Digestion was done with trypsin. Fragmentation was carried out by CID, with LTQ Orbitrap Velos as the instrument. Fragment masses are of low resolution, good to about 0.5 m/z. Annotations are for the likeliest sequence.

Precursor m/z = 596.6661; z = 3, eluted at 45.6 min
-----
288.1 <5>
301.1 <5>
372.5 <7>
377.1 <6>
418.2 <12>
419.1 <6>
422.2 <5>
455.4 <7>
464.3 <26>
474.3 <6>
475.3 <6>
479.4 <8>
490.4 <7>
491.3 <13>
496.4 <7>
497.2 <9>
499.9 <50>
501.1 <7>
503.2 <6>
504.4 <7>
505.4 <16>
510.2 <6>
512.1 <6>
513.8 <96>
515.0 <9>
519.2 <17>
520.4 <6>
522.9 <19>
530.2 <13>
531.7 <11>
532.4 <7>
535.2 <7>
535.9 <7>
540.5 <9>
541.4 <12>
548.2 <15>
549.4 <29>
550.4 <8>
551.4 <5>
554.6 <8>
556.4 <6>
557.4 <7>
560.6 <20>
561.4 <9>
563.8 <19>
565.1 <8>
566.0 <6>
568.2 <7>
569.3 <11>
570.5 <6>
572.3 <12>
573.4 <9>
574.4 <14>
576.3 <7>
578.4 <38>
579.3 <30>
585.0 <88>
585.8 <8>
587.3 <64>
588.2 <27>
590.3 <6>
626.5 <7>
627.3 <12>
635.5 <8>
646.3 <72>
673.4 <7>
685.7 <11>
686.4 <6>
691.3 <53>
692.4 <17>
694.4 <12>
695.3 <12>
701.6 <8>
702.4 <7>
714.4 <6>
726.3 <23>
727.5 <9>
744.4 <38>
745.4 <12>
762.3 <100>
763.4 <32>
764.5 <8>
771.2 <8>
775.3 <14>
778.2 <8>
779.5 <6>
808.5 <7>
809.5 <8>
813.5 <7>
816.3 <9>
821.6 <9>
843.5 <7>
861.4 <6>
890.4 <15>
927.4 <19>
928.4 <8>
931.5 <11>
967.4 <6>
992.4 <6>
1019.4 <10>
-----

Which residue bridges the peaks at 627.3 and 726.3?
A difference of 99.0 is observed; it matches valine (V), residue mass 99.1.

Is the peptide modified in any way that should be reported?
No.

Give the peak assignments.
y4 (418.2) | y5 +T (519.2) | y6 +A (590.3) | y7 +T (691.3) | y8 +A (762.3) | y9 +V (861.4) | y11++ +SN (531.7) | y14++ +ELV (702.4) | b6 (627.3) | b7 +V (726.3) | b8 +S (813.5) | b9 +N (927.4) | b9++ (464.3) | b10++ +V (513.8) | b11++ +A (549.4) | b13++ +TA (635.5) | b14++ +T (685.7) | b15++ +G (714.4) | b17++ +LT (821.6) | y8-H2O (744.4) | y6-H2O or y12-H2O++ (572.3) | y5 isotope (520.4) | y7 isotope (692.4) | b7 isotope (727.5) | y8-H2O isotope (745.4) | y8 isotope (763.4) | b9 isotope (928.4)

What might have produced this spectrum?
ANKAELVSNVATATGLTK, probability 0.99

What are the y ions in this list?
y4, y5, y6, y7, y8, y9, y11 and y14.

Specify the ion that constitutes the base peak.
The signal at m/z 762.3 corresponds to y8, namely the last 8 residues (ATATGLTK), charge 1+.

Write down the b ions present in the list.
b6, b7, b8, b9, b10, b11, b13, b14, b15 and b17.